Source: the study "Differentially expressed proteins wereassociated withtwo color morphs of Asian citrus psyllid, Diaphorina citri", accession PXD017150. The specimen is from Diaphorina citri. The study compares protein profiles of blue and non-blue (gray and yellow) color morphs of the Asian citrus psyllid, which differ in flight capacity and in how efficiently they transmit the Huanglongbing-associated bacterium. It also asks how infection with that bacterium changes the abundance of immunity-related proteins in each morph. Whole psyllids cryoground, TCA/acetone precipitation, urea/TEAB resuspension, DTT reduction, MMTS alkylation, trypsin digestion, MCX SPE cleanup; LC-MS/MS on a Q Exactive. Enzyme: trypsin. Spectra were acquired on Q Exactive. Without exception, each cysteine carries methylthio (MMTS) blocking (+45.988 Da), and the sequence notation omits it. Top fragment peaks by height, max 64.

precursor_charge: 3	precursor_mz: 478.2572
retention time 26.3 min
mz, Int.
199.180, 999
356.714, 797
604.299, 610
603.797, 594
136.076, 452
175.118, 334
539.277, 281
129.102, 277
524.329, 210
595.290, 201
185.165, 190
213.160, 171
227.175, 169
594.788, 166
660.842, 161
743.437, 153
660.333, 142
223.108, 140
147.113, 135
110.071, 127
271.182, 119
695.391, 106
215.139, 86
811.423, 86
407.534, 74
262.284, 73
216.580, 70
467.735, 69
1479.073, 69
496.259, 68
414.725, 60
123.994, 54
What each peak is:
* 175.12 = y1 +R
* 271.18 = y4^2 +PIR
* 356.71 = y6^2 +GN
* 539.28 = y9^2 +SYD
* 603.80 = y10^2 +E
* 660.33 = y11^2 +I
* 227.18 = b2 +LI
* 524.33 = y4-NH3
* 695.39 = y6-NH3
* 594.79 = y10-H2O^2
* 595.29 = y10-NH3^2
* 199.18 = a2
* 136.08 = imm Y
* 604.30 = y10^2 13C
Sequences that fit:
1) LIESYDGNPIRR - almost certain
Calculated mass: 1431.7470 Da
Intensity explained: 71%
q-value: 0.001
Protein: Cathepsin L1-like (LOC103517125, A0A1S3DF42)
Position in protein: 272-283
Species: Diaphorina citri
Precursor neutral mass: 1431.750 Da
Order taken from the database: S4-D6, G7-N8, P9-R11